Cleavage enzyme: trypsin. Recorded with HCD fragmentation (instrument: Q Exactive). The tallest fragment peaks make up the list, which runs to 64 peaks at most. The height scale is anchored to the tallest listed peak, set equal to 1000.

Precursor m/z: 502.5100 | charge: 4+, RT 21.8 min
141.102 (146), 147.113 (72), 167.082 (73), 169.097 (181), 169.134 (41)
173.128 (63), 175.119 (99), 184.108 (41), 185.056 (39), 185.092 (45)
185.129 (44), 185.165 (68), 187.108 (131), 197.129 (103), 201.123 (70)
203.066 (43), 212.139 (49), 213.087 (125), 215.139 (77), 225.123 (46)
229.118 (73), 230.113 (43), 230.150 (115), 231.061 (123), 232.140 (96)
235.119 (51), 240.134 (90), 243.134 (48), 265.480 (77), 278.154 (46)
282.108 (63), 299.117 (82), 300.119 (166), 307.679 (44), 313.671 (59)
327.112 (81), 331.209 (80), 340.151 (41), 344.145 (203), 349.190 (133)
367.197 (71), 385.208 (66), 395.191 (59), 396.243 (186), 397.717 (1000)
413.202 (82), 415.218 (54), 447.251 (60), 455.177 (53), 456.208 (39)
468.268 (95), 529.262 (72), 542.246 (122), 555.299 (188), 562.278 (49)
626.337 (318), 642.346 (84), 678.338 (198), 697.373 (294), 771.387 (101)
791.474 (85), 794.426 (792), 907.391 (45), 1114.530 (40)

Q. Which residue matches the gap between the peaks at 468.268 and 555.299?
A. Peak-to-peak difference 87.031; matches serine (S), residue mass 87.032.

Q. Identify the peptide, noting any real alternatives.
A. TKPDSIELDDVPAASHVGR (high, 99%)

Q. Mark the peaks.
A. y8^2 at 397.72, y8 at 794.43, y6 at 626.34, y7 at 697.37, LDD internal at 344.15, y5 at 555.30, PA internal at 169.10, PDS internal at 300.12, PA-CO internal at 141.10, y7^2 at 349.19, PD internal at 213.09, DD internal at 231.06, PDSIE internal at 542.25, b2 at 230.15, VP internal at 197.13, b7 at 771.39, y1 at 175.12, y2 at 232.14, y4 at 468.27, PAA internal at 240.13, b6 at 642.35, PDSI internal at 413.20, y3 at 331.21, IE-CO internal at 215.14, y8^3 at 265.48, LD internal at 229.12, b5 at 529.26, SI internal at 201.12, PDS-H2O internal at 282.11, SI-CO internal at 173.13, y9^2 at 447.25, y6^2 at 313.67, y11^2 at 562.28, b2-H2O at 212.14, IE internal at 243.13, y5^2 at 278.15, IE-H2O internal at 225.12, PD-CO internal at 185.09, DS internal at 203.07, AAS internal at 230.11, VP-CO internal at 169.13, b10 at 1114.53, DS-H2O internal at 185.06

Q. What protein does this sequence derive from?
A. Dyp-type peroxidase (VSAL_I2360, B6EJR3), residues 199 to 217.

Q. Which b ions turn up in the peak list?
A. b2, b5, b6, b7 and b10.

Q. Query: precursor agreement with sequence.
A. Since the calculated m/z is 502.5090, the error works out to +2.0 ppm.

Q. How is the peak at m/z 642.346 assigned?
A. The signal at m/z 642.346 corresponds to b6, namely the first 6 residues (TKPDSI), charge 1+.